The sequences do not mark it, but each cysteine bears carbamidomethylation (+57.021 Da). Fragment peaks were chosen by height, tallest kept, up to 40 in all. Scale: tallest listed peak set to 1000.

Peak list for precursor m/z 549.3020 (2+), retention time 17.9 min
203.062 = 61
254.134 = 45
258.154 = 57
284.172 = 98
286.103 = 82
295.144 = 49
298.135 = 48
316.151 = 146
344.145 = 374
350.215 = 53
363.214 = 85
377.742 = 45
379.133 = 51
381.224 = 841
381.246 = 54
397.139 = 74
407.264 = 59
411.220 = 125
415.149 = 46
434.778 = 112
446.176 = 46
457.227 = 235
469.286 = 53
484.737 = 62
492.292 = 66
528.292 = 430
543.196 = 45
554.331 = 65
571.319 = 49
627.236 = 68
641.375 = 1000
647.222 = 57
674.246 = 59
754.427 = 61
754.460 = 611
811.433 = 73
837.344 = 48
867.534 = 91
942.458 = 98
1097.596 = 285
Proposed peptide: DDLIIFPHK
How sure: very strong
Chemical formula: C52H80N12O14
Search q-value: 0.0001
Protein: Protein FMP27, mitochondrial (FMP27, Q06179)
Residues: 1035-1043
Identified fragments: 203.062 a2, 284.172 y2, 316.151 a3, 344.145 b3, 363.214 y3-H2O, 381.224 y3, 457.227 b4, 528.292 y4, 641.375 y5, 754.460 y6, 867.534 y7, 1097.596 p

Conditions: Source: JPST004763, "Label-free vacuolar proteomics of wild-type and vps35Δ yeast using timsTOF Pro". The sample was taken from Saccharomyces cerevisiae. The sample: strain: BY4741; material: isolated vacuoles; genotype: vps35 deletion; time: stationary phase. The proteins were cleaved with trypsin. Mass spectrometer used: timsTOF Pro.